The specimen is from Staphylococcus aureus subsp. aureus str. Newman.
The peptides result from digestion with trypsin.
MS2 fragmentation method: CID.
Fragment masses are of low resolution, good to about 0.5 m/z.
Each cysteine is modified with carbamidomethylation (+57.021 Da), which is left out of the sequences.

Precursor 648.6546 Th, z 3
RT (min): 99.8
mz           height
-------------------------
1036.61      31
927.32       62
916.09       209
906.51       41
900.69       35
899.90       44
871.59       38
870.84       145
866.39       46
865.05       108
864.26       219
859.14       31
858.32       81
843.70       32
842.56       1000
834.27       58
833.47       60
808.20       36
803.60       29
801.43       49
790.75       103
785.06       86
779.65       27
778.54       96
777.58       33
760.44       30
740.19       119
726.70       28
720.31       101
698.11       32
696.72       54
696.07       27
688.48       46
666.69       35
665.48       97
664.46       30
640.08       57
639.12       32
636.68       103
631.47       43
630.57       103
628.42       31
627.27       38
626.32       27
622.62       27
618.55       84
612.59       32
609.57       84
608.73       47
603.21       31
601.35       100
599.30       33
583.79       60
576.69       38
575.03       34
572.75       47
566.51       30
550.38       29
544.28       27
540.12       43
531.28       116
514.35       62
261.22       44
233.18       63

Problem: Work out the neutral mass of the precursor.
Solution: 1942.942 Da, calculated as (m/z − 1.00728) × 3.

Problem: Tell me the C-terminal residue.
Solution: K, that is, lysine.

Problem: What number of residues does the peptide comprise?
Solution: 16 residues.

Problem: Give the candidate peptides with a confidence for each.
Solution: SKAHQLIQEDEHYFAK, 90%

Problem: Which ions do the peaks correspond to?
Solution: {"y9(2+)": 583.79, "b7": 778.54, "b8": 906.51, "b13(2+)": 790.75, "b14(2+)": 864.26, "y5 or b6": 665.48, "b7 iso1": 779.65}